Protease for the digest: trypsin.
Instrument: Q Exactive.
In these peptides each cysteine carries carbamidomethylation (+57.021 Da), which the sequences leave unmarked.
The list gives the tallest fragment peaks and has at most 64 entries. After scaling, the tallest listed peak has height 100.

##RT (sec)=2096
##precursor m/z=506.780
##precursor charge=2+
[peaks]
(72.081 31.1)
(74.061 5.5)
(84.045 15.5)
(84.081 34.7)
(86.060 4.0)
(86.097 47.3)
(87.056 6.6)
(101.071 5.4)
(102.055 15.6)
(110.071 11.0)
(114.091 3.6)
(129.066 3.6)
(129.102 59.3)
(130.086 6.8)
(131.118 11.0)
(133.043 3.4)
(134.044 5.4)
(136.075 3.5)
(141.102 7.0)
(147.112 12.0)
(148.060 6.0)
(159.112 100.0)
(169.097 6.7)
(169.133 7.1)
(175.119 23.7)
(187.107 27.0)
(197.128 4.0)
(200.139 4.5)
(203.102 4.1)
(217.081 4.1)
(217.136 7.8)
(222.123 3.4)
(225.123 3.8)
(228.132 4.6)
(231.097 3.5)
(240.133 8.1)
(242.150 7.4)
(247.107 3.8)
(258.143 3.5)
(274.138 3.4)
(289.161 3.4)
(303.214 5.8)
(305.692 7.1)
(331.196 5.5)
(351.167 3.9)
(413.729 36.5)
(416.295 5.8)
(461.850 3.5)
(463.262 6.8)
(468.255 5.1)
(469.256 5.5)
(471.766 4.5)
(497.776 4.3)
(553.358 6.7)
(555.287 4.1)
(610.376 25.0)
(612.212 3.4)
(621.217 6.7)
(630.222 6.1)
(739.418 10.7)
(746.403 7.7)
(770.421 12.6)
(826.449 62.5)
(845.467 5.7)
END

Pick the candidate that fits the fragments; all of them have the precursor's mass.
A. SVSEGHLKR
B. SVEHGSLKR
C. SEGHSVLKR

SVSEGHLKR, candidate A. b and y ions with a match: 12 for A, 7 for B and 5 for C.

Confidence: high
Assignments: 72.08 [imm(V)], 84.05 [imm(E-H2O)], 84.08 [imm(K-NH3)], 86.10 [imm(L/I)], 102.06 [imm(E)], 110.07 [imm(H)], 159.11 [a2], 169.10 [b2-H2O], 175.12 [y1], 187.11 [b2], 217.08 [SE internal], 274.14 [b3], 303.21 [y2], 305.69 [y5++], 413.73 [y7++], 416.30 [y3], 463.26 [y8++], 497.78 [p-H2O++], 553.36 [y4], 610.38 [y5], 739.42 [y6], 826.45 [y7]